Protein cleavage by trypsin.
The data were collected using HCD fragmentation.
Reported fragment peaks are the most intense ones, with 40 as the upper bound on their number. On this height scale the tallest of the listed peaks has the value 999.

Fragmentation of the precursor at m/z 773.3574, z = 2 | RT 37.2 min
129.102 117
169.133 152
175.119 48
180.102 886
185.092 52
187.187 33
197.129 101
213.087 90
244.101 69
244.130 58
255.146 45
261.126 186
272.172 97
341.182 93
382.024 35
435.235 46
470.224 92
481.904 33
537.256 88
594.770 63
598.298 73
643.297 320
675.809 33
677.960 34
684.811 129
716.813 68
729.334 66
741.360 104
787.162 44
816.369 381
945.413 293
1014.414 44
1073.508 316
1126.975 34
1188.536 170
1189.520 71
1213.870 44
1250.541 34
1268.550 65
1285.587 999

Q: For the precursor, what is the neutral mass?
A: Taking the proton mass 1.00728 off the m/z and then multiplying by 2 gives 1544.700 Da.

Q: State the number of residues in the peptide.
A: The peptide has 12 residues.

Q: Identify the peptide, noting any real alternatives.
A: LM(ox)PDKESMYYPR, very strong, 99%

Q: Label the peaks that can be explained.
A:
y10	1285.587
y6	816.369
y10^2	643.297
y8	1073.508
y7	945.413
b2	261.126
y9	1188.536
y11-CH4SO^2	684.811
parent-CH4SO^2	741.360
b2-CH4SO	197.129
y2	272.172
int. PDK	341.182
int. PDKE	470.224
int. PD	213.087
y8^2	537.256
y4	598.298
y11^2	716.813
y5	729.334
y10-NH3	1268.550
y9^2	594.770
int. DK	244.130
int. PD-CO	185.092
y1	175.119
y3	435.235
y2-NH3	255.146

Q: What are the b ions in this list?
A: b2.

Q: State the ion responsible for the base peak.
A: mz=1285.587; ion=y10; description=the last 10 residues (PDKESMYYPR), charge 1+

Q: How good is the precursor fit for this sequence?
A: The m/z should be 773.3574 in theory, so the error is -0.1 ppm.

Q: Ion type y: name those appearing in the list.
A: y1, y2, y3, y4, y5, y6, y7, y8, y9, y10 and y11.